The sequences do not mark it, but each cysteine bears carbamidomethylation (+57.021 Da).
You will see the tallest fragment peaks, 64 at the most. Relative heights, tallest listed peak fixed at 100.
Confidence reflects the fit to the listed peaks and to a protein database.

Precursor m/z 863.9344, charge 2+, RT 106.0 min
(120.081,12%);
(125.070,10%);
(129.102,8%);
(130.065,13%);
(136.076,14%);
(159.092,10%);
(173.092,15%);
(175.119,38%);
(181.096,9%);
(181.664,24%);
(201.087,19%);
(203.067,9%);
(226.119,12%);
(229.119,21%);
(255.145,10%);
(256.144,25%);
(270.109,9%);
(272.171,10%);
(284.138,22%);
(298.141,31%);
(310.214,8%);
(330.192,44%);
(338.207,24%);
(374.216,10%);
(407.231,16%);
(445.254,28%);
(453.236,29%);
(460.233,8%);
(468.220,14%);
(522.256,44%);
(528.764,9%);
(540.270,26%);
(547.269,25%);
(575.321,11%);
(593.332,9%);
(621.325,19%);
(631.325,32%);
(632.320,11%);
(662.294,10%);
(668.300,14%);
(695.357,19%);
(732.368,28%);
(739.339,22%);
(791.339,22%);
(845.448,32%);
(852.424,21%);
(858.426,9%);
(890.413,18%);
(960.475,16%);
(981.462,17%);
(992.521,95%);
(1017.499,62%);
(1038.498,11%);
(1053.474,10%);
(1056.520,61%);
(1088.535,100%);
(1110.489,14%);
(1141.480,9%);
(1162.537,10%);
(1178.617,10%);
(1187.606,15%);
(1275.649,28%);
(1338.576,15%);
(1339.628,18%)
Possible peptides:
#1 [Gln->pyro-Glu]-QLLDSVAGDLTGEAAQR	0.99
Molecular formula: C72H119N21O28; Theoretical neutral mass: 1725.8533 Da; Precursor error: +0.5 ppm; Bonds covered: 12 of 16; Protein: Probable PhiRv1 phage protein (Rv1576c, O06614); Residues: 21-37; Precursor neutral mass: 1725.854 Da; Order not shown by the fragments: Q1-L3, G12-E13, A15-Q16
Peak assignments:
| m/z | ion |
|---|---|
| 1088.54 | y11 |
| 1017.50 | y10 |
| 522.26 | b5-H2O |
| 175.12 | y1 |
| 631.33 | y6 |
| 845.45 | y8 |
| 453.24 | b4 |
| 445.25 | y4 |
| 732.37 | y7 |
| 540.27 | b5 |
| 338.21 | b3 |
| 621.33 | b6-H2O |
| 960.48 | y9 |
| 1187.61 | y12 |
| 374.22 | y3 |
| 310.21 | a3 |
Likely interfering peptide: STAHAAEALECLGGNGYVEDSGMPR, charge 3, m/z 864.72; its peaks: y2 272.17, y4 460.23, b5 468.22, y5 547.27, y6 662.29, b7 668.30, b8 739.34, y7 791.34, b9 852.42, y8 890.41, b10 981.46, y9 1053.47, y10 1110.49, y13 1338.58

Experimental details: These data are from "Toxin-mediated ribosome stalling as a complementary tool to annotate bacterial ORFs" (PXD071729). Species of origin: Mycobacterium tuberculosis H37Rv. The peptides result from digestion with trypsin. Data acquired on Orbitrap Eclipse.